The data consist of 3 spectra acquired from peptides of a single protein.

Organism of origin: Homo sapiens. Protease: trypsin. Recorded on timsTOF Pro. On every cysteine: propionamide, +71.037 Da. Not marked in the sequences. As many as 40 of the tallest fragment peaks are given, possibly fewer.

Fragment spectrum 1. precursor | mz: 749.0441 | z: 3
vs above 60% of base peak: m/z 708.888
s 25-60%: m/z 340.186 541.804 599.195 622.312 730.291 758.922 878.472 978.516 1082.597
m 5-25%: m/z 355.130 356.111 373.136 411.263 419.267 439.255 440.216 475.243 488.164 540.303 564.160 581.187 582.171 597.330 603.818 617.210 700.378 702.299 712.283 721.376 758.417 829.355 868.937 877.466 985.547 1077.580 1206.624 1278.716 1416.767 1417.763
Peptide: EDEQDLVPLEVTGVVFHYR (high)
Annotation:
708.888 y_12 2+
978.516 y_8
599.195 b_5-H2O
622.312 y_4
878.472 y_7 isotope
730.291 b_6
758.922 y_13 2+ isotope
340.186 internal-PLE
877.466 y_7
721.376 y_5
758.417 y_13 2+
1077.580 y_9
1206.624 y_10
540.303 internal-PLEVT
617.210 b_5
356.111 b_3-H2O
1417.763 y_12 isotope
1416.767 y_12
603.818 y_10 2+
439.255 internal-VPLE
829.355 b_7
475.243 y_3
373.136 internal-DEQ
702.299 a_6
488.164 internal-DEQD
712.283 b_6-H2O
700.378 y_12-NH3 2+

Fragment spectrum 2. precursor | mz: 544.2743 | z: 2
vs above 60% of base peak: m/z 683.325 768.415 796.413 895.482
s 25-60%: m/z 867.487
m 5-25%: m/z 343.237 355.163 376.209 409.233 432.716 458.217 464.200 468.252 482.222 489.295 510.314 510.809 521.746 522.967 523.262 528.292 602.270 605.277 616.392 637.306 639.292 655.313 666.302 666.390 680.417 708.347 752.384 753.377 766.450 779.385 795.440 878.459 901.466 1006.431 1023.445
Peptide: WDRPQIVC (high)
Annotation:
768.415 a_6
796.413 b_6
683.325 b_5
895.482 b_7
867.487 a_7
458.217 b_3
779.385 b_6-NH3
878.459 b_7-NH3
666.302 b_5-NH3
901.466 y_7

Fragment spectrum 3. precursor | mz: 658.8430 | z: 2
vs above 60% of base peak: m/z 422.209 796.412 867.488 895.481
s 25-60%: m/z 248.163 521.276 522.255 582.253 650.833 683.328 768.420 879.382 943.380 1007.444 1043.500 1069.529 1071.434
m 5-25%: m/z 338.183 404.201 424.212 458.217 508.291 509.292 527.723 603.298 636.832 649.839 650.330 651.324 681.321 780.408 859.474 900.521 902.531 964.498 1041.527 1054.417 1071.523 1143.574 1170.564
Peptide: WDRPQIVCTK (high)
Annotation:
422.209 y_3
895.481 b_7
796.412 b_6
867.488 a_7
768.420 a_6
683.328 b_5
521.276 y_4
1069.529 b_8
248.163 y_2
650.833 p-NH3 2+ isotope
649.839 p-H2O 2+
859.474 y_7
650.330 p-NH3 2+
458.217 b_3
1041.527 a_8
508.291 y_8 2+
404.201 y_3-H2O

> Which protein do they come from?
Neurocan core protein (NCAN, O14594).

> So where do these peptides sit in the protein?
EDEQDLVPLEVTGVVFHYR (147-165), WDRPQIVC (1264-1271), WDRPQIVCTK (1264-1273).

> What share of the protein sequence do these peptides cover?
29 of 1321 residues, which is 2%.